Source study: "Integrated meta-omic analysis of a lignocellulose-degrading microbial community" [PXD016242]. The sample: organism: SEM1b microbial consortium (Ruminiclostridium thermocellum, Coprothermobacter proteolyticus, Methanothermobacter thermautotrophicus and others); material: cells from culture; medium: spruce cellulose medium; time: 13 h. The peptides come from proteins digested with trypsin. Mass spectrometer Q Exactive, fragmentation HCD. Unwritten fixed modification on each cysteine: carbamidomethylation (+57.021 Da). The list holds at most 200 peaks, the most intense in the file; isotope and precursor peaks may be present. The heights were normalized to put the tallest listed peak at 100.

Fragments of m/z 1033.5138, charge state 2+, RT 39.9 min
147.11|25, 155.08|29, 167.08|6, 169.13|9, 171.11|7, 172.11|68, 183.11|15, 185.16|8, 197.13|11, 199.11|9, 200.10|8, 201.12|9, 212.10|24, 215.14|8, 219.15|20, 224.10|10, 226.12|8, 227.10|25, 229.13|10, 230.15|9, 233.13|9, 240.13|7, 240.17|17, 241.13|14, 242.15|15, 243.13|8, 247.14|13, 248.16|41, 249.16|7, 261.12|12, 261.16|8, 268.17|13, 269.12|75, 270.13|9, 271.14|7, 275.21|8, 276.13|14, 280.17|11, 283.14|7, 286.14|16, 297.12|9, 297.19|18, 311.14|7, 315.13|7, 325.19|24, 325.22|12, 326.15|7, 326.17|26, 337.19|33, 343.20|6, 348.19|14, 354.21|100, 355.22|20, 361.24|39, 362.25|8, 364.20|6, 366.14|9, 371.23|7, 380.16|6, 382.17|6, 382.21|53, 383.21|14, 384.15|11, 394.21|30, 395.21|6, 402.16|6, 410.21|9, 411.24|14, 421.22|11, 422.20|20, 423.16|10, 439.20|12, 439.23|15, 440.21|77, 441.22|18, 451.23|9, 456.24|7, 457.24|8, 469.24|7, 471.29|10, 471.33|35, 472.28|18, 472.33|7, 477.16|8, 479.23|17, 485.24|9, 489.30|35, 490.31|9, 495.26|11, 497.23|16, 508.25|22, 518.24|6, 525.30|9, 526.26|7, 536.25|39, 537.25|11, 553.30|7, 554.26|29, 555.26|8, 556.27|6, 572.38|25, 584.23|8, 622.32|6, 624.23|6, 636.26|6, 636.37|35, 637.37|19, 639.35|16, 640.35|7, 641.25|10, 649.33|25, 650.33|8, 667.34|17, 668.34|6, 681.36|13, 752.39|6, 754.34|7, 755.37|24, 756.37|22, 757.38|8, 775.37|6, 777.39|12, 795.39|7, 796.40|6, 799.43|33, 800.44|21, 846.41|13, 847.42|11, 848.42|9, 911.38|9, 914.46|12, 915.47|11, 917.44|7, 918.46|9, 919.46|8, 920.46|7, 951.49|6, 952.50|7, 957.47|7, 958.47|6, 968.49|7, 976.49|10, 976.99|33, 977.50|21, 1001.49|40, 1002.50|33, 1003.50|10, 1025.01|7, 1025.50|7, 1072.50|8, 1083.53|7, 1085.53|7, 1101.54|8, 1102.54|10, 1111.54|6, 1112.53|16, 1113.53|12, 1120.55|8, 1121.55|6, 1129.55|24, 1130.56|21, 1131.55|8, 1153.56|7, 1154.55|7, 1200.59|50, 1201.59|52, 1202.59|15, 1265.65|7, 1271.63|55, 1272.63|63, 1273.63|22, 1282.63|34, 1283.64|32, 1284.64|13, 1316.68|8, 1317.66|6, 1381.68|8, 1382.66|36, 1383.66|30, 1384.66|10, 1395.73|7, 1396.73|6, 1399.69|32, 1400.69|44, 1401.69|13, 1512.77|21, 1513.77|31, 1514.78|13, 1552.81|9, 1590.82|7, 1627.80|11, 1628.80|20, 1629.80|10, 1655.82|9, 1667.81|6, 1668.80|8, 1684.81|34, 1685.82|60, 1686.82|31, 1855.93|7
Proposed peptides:
1) GGPGLGDIQAAQSDYFQLTK (almost certain, 99%)
Mods: none
Mass error: +0.7 ppm
Matched intensity: 59%
Cleavages seen: 18 of 19
Order not shown by the fragments: none
Marked peaks: 147.11 = y1; 248.16 = y2; 361.24 = y3; 489.30 = y4; 636.37 = y5; 799.43 = y6; 914.46 = y7; 1001.49 = y8; 1129.55 = y9; 1200.59 = y10; 1271.63 = y11; 1399.69 = y12; 1512.77 = y13; 1627.80 = y14; 1684.81 = y15; 976.49 = y18^2; 212.10 = b3; 269.12 = b4; 382.21 = b5; 439.23 = b6; 554.26 = b7; 667.34 = b8; 795.39 = b9; 230.15 = y2-H2O; 471.29 = y4-H2O; 472.28 = y4-NH3; 1111.54 = y9-H2O; 1112.53 = y9-NH3; 1381.68 = y12-H2O; 1382.66 = y12-NH3; 364.20 = b5-H2O; 421.22 = b6-H2O; 536.25 = b7-H2O; 649.33 = b8-H2O; 777.39 = b9-H2O; 241.13 = a4; 354.21 = a5; 411.24 = a6; 526.26 = a7; 639.35 = a8; 268.17 = internal-PGL; 271.14 = internal-QAA; 286.14 = internal-LGD; 325.19 = internal-GPGL; 343.20 = internal-QLT; 402.16 = internal-AQSD; 439.20 = internal-YFQ; 440.21 = internal-PGLGD; 553.30 = internal-PGLGDI; 249.16 = y2+i; 270.13 = b4+i; 355.22 = a5+i; 362.25 = y3+i; 383.21 = b5+i; 441.22 = internal-PGLGD+i; 490.31 = y4+i; 537.25 = b7-H2O+i; 555.26 = b7+i; 637.37 = y5+i; 640.35 = a8+i; 650.33 = b8-H2O+i; 668.34 = b8+i; 796.40 = b9+i; 800.44 = y6+i; 915.47 = y7+i; 1002.50 = y8+i; 1003.50 = y8+2i; 1113.53 = y9-NH3+i; 1130.56 = y9+i; 1131.55 = y9+2i; 1201.59 = y10+i; 1202.59 = y10+2i; 1272.63 = y11+i; 1273.63 = y11+2i; 1383.66 = y12-NH3+i; 1384.66 = y12-NH3+2i; 1400.69 = y12+i; 1401.69 = y12+2i; 1513.77 = y13+i; 1514.78 = y13+2i; 1628.80 = y14+i; 1629.80 = y14+2i; 1685.82 = y15+i; 1686.82 = y15+2i